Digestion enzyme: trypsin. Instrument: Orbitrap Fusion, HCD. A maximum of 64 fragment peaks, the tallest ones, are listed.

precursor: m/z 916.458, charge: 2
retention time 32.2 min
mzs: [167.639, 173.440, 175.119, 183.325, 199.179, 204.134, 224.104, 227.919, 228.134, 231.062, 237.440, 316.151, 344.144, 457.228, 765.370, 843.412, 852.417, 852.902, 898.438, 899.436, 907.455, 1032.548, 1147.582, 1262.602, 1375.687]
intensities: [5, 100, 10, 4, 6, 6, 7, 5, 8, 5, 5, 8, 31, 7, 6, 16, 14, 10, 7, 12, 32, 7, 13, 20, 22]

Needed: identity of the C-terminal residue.
Arginine, R.

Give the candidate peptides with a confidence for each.
1. DDLLLDDEEKTALWR: very high

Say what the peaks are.
y1 175.119, b2 231.062, a3 316.151, b3 344.144, b4 457.228, prec-H2O++ 907.455, y8 1032.548, y9 1147.582, y10 1262.602, y11 1375.687

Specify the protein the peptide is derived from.
Transcription termination factor Rho (rho, Q180Y6), residues 478 to 492.

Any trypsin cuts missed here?
The missed-cleavage count is 1, with no cut after K10.